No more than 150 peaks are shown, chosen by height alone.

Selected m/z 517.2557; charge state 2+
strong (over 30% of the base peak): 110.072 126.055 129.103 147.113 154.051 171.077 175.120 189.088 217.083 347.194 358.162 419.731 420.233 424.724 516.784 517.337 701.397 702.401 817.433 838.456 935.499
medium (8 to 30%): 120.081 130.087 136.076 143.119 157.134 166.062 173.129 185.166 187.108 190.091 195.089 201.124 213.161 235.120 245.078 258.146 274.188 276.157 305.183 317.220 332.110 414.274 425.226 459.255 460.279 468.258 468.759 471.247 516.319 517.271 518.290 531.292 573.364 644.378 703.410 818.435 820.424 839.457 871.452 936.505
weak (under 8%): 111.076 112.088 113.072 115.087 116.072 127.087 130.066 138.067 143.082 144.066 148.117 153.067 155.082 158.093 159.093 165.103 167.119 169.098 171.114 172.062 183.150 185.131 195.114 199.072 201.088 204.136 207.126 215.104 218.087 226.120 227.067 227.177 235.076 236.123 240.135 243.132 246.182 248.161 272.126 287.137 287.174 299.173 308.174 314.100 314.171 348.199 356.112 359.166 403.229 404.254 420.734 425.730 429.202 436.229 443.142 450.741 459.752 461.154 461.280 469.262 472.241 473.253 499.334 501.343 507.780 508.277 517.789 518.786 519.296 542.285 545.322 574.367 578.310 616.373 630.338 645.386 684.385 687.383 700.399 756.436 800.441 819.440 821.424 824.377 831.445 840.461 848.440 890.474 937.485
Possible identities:
1. SEDELLAEK | 99%
Modified residues: none; Theoretical neutral mass: 1032.4975 Da; Error: -0.7 ppm
Identified fragments:
147.113 y1
276.157 y2
347.194 y3
460.279 y4
573.364 y5
817.433 y7
217.083 b2
332.110 b3
461.154 b4
129.103 y1-H2O
130.087 y1-NH3
258.146 y2-H2O
199.072 b2-H2O
314.100 b3-H2O
443.142 b4-H2O
189.088 a2
314.171 int LAE
358.162 int DEL
471.247 int DELL
148.117 y1 isotope
190.091 a2 isotope
218.087 b2 isotope
348.199 y3 isotope
359.166 int DEL isotope
461.280 y4 isotope
574.367 y5 isotope
818.435 y7 isotope
819.440 y7 2nd isotope

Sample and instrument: The proteins had been digested by trypsin. The technique used to fragment the peptides was HCD.